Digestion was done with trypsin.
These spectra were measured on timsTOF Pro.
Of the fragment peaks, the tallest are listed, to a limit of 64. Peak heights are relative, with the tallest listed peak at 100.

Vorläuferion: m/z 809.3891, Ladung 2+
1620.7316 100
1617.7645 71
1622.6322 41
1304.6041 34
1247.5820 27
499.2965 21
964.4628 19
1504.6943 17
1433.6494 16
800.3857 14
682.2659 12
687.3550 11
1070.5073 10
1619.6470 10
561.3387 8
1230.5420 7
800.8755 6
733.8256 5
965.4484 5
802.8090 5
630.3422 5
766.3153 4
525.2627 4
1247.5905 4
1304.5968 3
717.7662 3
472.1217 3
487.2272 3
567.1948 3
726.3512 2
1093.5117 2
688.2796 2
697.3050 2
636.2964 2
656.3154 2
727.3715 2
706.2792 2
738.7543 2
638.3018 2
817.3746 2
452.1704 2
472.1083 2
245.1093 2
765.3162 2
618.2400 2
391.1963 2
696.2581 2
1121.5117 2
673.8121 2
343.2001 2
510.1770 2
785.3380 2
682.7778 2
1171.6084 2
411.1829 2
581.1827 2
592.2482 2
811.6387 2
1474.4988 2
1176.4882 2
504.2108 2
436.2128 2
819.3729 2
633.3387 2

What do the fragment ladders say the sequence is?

Precursor (2+) at m/z 809.3891: neutral mass 1616.764 Da.

We read the y series from the C-terminus, starting from water plus a proton (19.018):
y ion 499.2965: +480.2787 = a stretch of undetermined residues
y ion 630.3422: +131.0457 = M
y ion 687.3550: +57.0128 = G
y ion 964.4628: +277.1078 = a gap that may be N + Y (this step gives no order)
y ion 1093.5117: +129.0489 = E
y ion 1247.5820: +154.0703 = a gap that may be G + P (this step gives no order)
y ion 1304.6041: +57.0221 = G
y ion 1433.6494: +129.0453 = E
y ion 1504.6943: +71.0449 = A
From the last y ion up to MH+: 113.08 = L/I

b series (read from the N-terminus; start 1.007, a proton):
b ion 525.2627: +524.2554 = a stretch of undetermined residues
b ion 817.3746: +292.1119 = a gap that may be E + Y (this step gives no order)
b ion 1176.4882: +359.1136 = a stretch of undetermined residues
MH+ - H2O - last b ion: 423.27 = a stretch of undetermined residues

b 817.3746 plus y 964.4628 differs from the neutral mass plus two protons by 163.06 = Y
b 817.3746 plus y 687.3550 differs from the neutral mass plus two protons by 114.05 = N
b 1176.4882 plus y 499.2965 differs from the neutral mass plus two protons by 57.01 = G

What the steps support is LAEG<154.0703>EYNGMG<423.27>; they leave the rest open. I and L are not distinguished.

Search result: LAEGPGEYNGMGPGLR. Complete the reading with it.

PG accounts for the 154.0703 gap (calc. 154.074).
PGLR accounts for the 423.27 gap (calc. 423.259).
Calculated mass 1616.762 Da; observed 1616.764 Da.

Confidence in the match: confident, 99%
Marked peaks:
1617.7645 → prec
1304.6041 → y(13)
1247.5820 → y(12)
499.2965 → y(5)
964.4628 → y(9)
1504.6943 → y(15)
1433.6494 → y(14)
800.3857 → prec-18^2+
687.3550 → y(7)
1230.5420 → y(12)-17
800.8755 → prec-17^2+
630.3422 → y(6)
525.2627 → b(6)
1093.5117 → y(10)
636.2964 → b(7)-18
817.3746 → b(8)
1176.4882 → b(12)